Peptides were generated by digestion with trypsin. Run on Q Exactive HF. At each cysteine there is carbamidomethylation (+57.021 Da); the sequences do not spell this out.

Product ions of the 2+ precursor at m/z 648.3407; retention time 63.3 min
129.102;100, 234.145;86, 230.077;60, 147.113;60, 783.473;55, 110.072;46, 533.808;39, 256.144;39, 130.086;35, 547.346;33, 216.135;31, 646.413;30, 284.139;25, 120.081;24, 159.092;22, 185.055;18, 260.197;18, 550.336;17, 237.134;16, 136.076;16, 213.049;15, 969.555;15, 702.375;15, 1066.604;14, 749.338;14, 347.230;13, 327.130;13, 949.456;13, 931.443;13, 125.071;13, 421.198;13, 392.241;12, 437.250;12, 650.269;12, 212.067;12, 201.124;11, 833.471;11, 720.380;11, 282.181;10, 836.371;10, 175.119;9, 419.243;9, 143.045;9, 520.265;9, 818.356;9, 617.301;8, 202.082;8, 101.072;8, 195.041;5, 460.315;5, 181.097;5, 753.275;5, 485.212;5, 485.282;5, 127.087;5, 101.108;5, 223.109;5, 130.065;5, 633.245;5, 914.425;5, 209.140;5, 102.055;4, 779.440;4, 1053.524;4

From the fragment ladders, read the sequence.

The neutral mass is 1294.667 Da for the 2+ precursor at m/z 648.3407.

y ions in order from the C-terminus, measured from water plus a proton (19.018):
y1 147.113: +128.095 = K
y2 234.145: +87.032 = S
y3 347.230: +113.085 = L/I
y4 460.315: +113.085 = L/I
y5 547.346: +87.031 = S
y6 646.413: +99.067 = V
y7 783.473: +137.060 = H
y8 969.555: +186.082 = W
y9 1066.604: +97.049 = P
Last y ion to MH+: 229.07 = a gap, perhaps D + N

Start at 1.007 (a proton) and follow the b series from the N-terminus:
b2 230.077: +229.070 = a gap, perhaps D + N
b3 327.130: +97.053 = P
b5 650.269: +323.139 = a gap, perhaps H + W
b6 749.338: +99.069 = V
b7 836.371: +87.033 = S
b8 949.456: +113.085 = L/I
Step from the final b ion to the whole peptide (MH+ - H2O): 328.21 = a gap that this step does not resolve

These singly charged ions give only part of the sequence: {229.070}PWHVSLLSK. Any L could be I.

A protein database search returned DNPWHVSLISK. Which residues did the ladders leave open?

229.070 = DN (calculated 229.070)
Peptide mass: 1294.667 Da (calculated).

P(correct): 0.99
Peaks accounted for: 101.108 = Imm-K | 110.072 = Imm-H | 129.102 = y1-H2O | 130.086 = y1-NH3 | 147.113 = y1 | 159.092 = Imm-W | 201.124 = internal SL | 202.082 = a2 | 209.140 = internal HV-CO | 212.067 = b2-H2O | 213.049 = b2-NH3 | 216.135 = y2-H2O | 230.077 = b2 | 234.145 = y2 | 237.134 = internal HV | 256.144 = internal PW-CO | 284.139 = internal PW | 327.130 = b3 | 347.230 = y3 | 392.241 = y7 2+ | 421.198 = internal PWH | 437.250 = internal HVSL | 460.315 = y4 | 485.282 = y8 2+ | 520.265 = internal PWHV | 533.808 = y9 2+ | 547.346 = y5 | 633.245 = b5-NH3 | 646.413 = y6 | 650.269 = b5 | 720.380 = internal PWHVSL | 749.338 = b6 | 783.473 = y7 | 818.356 = b7-H2O | 836.371 = b7 | 931.443 = b8-H2O | 949.456 = b8 | 969.555 = y8 | 1066.604 = y9